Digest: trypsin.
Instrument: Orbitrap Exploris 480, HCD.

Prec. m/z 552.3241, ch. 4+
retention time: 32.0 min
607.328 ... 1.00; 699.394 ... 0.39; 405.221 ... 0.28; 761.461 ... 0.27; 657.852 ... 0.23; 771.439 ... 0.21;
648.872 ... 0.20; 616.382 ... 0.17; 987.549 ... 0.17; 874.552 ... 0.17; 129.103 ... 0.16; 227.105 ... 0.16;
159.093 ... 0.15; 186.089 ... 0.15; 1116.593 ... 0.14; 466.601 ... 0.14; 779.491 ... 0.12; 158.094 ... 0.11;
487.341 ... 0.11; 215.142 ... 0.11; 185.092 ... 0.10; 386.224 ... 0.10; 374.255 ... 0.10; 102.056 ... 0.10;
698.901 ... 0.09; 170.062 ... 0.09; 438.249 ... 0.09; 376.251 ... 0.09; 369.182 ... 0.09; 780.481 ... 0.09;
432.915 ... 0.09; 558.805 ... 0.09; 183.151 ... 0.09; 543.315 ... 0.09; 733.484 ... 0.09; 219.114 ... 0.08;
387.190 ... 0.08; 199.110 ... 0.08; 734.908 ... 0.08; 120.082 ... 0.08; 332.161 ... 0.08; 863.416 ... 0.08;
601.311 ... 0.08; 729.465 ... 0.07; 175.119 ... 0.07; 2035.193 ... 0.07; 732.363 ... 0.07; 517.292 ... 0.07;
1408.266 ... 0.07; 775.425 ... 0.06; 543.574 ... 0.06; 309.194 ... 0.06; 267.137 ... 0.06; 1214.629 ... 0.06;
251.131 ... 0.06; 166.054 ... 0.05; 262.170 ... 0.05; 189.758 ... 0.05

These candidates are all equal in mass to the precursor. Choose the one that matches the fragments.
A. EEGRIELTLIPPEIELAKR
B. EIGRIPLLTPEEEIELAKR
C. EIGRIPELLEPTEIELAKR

The answer is EIGRIPLLTPEEEIELAKR, option B.

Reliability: very likely
Labelled peaks: 607.328 = y10^2, 405.221 = y10^3, 761.461 = b7-18, 657.852 = y11^2, 616.382 = y5, 987.549 = y8, 874.552 = b8-18, 227.105 = internal-PE, 1116.593 = y9, 779.491 = b7, 158.094 = y1-17, 487.341 = y4, 215.142 = a2, 374.255 = y3, 102.056 = a1, 438.249 = b4-18, 558.805 = y9^2, 199.110 = internal-TP, 729.465 = y6, 175.119 = y1